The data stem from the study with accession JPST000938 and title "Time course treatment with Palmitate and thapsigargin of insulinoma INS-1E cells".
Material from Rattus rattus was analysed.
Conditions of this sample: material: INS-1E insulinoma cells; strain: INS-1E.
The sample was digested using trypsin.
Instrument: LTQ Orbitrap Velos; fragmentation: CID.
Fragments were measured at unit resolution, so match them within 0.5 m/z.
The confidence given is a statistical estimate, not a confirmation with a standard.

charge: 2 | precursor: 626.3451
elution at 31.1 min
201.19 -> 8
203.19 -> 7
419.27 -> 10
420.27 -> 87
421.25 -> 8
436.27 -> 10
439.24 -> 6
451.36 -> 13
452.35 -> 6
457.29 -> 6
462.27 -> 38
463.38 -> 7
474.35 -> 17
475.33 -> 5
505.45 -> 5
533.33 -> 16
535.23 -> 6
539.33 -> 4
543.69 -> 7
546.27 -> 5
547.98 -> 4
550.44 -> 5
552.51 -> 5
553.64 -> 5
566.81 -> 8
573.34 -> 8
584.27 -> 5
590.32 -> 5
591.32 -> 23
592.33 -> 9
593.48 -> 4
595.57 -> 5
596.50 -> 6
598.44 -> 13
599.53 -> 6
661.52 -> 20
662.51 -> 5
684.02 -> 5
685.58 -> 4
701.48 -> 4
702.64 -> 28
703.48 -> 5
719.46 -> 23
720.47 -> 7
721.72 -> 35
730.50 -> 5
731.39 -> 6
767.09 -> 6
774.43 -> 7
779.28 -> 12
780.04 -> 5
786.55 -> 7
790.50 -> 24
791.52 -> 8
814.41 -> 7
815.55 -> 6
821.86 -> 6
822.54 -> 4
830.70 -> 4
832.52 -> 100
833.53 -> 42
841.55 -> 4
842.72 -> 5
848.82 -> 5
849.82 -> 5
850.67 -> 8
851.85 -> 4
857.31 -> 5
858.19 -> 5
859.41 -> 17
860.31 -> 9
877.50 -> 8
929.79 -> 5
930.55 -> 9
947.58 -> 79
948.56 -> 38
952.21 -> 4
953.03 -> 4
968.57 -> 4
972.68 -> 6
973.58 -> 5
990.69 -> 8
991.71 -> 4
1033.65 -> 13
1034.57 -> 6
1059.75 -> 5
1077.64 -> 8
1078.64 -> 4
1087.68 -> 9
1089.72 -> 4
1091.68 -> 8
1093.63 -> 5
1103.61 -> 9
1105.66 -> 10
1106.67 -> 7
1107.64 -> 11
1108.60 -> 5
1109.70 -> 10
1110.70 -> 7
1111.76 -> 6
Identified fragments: y(4) 462.27, y(5) 591.32, y(6) 719.46, y(7) 832.52, b(1) 420.27, b(2) 533.33, b(3) 661.52, b(4) 790.50, b(5) 877.50, b(6) 990.69, b(7) 1077.64, y(5)-H2O 573.34, y(6)-H2O 701.48, b(5)-H2O 859.41, a(2) 505.45, b(1) isotope 421.25, y(4) isotope 463.38, y(5) isotope 592.33, b(3) isotope 662.51, y(6) isotope 720.47, b(4) isotope 791.52, y(7) isotope 833.53, b(5)-H2O isotope 860.31, b(6) isotope 991.71, b(7) isotope 1078.64
Best candidate: (itraq8)-DLQESISR - 99%
Mods: an iTRAQ 8-plex tag on the N-terminus
Chemical formula: C45[13C]7H90N15[15N]O19
Mass error: -1.3 ppm
Backbone bonds with an ion: 7 of 7
Stretches of unproven order: none